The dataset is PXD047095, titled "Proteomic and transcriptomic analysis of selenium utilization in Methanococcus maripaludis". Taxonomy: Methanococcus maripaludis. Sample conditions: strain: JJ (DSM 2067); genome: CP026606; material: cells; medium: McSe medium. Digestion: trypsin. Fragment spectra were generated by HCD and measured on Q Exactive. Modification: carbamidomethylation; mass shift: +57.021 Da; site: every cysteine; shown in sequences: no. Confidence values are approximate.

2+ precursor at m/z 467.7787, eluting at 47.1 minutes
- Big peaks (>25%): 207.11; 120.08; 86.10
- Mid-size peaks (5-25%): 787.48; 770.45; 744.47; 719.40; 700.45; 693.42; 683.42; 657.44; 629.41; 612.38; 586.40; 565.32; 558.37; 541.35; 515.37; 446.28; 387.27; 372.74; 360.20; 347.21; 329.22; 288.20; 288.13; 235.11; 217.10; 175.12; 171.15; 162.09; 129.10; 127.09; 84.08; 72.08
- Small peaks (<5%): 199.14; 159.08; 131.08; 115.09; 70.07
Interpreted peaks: 175.12 [y1+]; 288.20 [y2+]; 387.27 [y3+]; 558.37 [y4+]; 629.41 [y5+]; 700.45 [y6+]; 787.48 [y7+]; 235.11 [b2+]; 541.35 [y4-NH3+]; 612.38 [y5-NH3+]; 683.42 [y6-NH3+]; 770.45 [y7-NH3+]; 217.10 [b2-H2O+]; 288.13 [b3-H2O+]; 207.11 [a2+]; 131.08 [int SA-CO]; 159.08 [int SA]; 72.08 [imm. V]; 86.10 [imm. L/I]; 120.08 [imm. F]
Match: FSAAK[Carbamyl]VIR (fairly confident, 90%)
Modifications: carbamylation on K5; Elemental formula: C42H71N13O11; Theoretical neutral mass: 933.5396 Da; Matched intensity: 68%; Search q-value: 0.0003; Residues whose order the peaks leave open: none